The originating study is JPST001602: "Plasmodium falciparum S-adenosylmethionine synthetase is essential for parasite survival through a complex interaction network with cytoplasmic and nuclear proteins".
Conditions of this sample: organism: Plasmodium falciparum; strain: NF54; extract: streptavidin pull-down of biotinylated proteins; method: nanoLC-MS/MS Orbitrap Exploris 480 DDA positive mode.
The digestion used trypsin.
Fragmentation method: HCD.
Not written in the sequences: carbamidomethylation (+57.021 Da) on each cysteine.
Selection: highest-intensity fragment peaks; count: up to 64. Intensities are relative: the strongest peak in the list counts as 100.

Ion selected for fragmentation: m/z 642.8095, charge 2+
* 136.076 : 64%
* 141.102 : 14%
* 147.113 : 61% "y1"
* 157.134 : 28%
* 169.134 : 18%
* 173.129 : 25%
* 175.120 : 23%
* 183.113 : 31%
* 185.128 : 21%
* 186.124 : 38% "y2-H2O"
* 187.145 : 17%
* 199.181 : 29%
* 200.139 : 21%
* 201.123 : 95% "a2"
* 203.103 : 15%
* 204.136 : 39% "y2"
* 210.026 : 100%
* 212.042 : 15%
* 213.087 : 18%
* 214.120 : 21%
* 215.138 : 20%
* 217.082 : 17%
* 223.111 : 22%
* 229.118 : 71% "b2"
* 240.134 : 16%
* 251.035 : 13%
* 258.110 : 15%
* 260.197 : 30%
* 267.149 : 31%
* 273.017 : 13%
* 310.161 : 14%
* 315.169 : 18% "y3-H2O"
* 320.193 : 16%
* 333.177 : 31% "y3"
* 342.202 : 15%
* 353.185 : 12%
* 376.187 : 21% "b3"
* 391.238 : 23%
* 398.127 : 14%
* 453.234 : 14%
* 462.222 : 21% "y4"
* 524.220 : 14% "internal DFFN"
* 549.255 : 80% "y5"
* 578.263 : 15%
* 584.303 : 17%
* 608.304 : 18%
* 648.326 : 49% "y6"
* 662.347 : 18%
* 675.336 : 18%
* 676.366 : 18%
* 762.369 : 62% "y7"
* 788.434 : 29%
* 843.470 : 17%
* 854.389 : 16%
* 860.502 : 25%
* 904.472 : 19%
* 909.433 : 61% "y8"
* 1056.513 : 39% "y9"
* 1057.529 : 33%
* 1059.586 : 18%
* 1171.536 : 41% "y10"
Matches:
* IDFFNVSEEGK (99%)
Modifications: none; Elemental formula: C58H85N13O20; Matched intensity: 42%; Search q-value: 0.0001